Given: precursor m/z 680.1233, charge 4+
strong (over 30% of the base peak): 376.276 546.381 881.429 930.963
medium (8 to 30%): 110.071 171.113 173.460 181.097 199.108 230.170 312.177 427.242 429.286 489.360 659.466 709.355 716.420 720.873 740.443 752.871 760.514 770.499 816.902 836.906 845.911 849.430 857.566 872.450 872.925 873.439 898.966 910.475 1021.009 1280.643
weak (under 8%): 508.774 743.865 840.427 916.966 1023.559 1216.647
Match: (tmt)-M(ox)M(ox)ITSQDVLHSWAVPTLGLK(tmt) (0.99)
Mods: a TMT 6/10/11-plex tag on the N-terminus, oxidation on M1, oxidation on M2 and a TMT 6/10/11-plex tag on K20
Molecular formula: C116[13C]8H203N27[15N]2O34S2
Bond coverage: 11 of 19
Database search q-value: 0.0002
Protein: Cytochrome c oxidase subunit 2 (MT-CO2, P00403)
Protein's organism: Homo sapiens
Residues the ladder does not order: M1-L9
Fragment matches:
ion	m/z
y1	376.276
y2	489.360
y3	546.381
y4	659.466
y5	760.514
y6	857.566
y6^2	429.286
b9	1280.643
b10^2	709.355
b11^2	752.871
b12^2	845.911
b13^2	881.429
b14^2	930.963
b9-CH4SO	1216.647
b11-H2O^2	743.865
b12-H2O^2	836.906
b16-H2O^2	1021.009
AV internal	171.113
PT-H2O internal	181.097
PT internal	199.108
H immonium	110.071
whole tag	230.170

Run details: The sample analysed here came from Homo sapiens. Sample details: material: sperm from semen; clinical group: normal. Proteolytic enzyme: trypsin. MS/MS on Orbitrap Fusion, fragmentation by HCD.